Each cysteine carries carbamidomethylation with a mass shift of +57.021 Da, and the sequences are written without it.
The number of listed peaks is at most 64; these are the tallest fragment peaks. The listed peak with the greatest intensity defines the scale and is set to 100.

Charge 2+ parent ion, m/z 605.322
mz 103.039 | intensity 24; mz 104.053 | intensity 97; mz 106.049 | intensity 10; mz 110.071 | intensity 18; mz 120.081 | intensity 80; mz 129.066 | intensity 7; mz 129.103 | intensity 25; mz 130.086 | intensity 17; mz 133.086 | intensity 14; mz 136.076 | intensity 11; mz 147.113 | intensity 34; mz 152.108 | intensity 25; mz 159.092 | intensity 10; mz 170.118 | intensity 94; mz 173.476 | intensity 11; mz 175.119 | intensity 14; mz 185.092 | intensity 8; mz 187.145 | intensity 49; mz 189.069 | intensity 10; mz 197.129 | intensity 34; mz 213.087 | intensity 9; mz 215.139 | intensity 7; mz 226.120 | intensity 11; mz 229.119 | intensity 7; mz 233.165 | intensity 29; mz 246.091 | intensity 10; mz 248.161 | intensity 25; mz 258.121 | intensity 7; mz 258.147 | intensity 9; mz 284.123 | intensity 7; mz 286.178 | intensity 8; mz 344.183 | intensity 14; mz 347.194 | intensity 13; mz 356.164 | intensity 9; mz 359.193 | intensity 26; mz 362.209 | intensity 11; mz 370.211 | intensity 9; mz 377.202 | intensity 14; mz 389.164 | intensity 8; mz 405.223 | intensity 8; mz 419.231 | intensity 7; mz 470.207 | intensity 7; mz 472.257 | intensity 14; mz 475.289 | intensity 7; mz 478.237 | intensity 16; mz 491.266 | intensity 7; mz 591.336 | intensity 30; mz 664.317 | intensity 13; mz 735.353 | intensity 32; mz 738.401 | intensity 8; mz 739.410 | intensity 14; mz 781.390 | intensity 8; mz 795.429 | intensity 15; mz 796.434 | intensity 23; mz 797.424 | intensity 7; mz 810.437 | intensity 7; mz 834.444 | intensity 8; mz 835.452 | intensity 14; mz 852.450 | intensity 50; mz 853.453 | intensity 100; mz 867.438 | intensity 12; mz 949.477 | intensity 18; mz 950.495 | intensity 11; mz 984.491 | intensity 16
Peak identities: {"147.11": "y1 +K", "347.19": "y3 +AE", "478.24": "y4 +M", "664.32": "y5 +W", "735.35": "y6 +A", "949.48": "y7 +K[hydroxyisobutyryl]", "475.29": "b3 +LFK[hydroxyisobutyryl]", "129.10": "y1-18", "130.09": "y1-17", "258.15": "y2-18", "233.17": "a2", "389.16": "internal AWM", "472.26": "internal K[hydroxyisobutyryl]AW", "104.05": "immonium M", "120.08": "immonium F", "159.09": "immonium W"}
Candidate sequences:
- LFK[hydroxyisobutyryl]AWMAEK (highly likely, 90%)
Mods: hydroxyisobutyrylation on K3
Elemental formula: C58H88N12O14S
Share of listed intensity explained: 33%
Cleavages seen: 6 of 8
Measured neutral mass: 1208.629 Da
Order not fixed by the main ion series: L1-F2, A7-E8

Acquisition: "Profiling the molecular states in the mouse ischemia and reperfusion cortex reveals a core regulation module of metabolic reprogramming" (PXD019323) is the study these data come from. The sample was obtained from Mus musculus. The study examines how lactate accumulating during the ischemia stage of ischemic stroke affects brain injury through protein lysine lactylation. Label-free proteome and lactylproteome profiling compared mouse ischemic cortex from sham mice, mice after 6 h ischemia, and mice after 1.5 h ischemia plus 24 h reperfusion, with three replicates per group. Peptides were generated by digestion with trypsin. The instrument was Q Exactive Plus, and the fragmentation method was HCD.